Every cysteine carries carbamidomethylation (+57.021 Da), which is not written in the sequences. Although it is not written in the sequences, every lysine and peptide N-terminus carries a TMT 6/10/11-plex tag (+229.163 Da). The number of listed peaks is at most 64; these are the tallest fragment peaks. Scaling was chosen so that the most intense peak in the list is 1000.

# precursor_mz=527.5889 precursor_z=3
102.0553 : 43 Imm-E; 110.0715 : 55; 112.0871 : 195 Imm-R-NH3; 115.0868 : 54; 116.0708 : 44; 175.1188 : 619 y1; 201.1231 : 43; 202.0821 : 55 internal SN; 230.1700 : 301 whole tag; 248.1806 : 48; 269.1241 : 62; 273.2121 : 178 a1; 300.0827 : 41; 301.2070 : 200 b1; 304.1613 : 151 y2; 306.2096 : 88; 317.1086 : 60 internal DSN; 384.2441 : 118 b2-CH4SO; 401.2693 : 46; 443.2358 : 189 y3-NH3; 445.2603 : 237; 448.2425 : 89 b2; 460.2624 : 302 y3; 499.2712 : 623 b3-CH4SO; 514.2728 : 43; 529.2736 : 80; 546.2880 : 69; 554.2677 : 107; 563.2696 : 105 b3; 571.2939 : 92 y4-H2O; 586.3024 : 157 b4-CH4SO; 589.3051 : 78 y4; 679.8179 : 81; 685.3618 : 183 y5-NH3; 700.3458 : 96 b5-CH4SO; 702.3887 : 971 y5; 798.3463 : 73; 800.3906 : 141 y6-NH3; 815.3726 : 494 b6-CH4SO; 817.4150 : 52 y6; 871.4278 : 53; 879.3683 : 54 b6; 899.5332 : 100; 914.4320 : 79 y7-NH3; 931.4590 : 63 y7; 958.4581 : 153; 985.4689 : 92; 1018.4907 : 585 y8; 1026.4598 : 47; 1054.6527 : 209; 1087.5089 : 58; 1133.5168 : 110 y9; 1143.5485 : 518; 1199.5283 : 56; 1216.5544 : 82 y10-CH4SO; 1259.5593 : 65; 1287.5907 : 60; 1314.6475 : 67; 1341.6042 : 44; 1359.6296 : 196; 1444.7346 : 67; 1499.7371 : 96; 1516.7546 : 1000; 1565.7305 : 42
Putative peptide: AM(ox)DSNDIERER
Confidence: leaning, 70%
Alternatives: AM(ox)DSNDLERER, doubtful, 25%
Leucine and isoleucine cannot be told apart here.
Neutral mass: 1579.745 Da

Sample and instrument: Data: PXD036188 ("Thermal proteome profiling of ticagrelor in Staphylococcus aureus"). The sample originates from Staphylococcus aureus. Recorded for this sample: tmt mix: ticagrelor doses and temperatures (2D thermal proteome profiling). enzyme=trypsin. What were the spectra measured on? Q Exactive.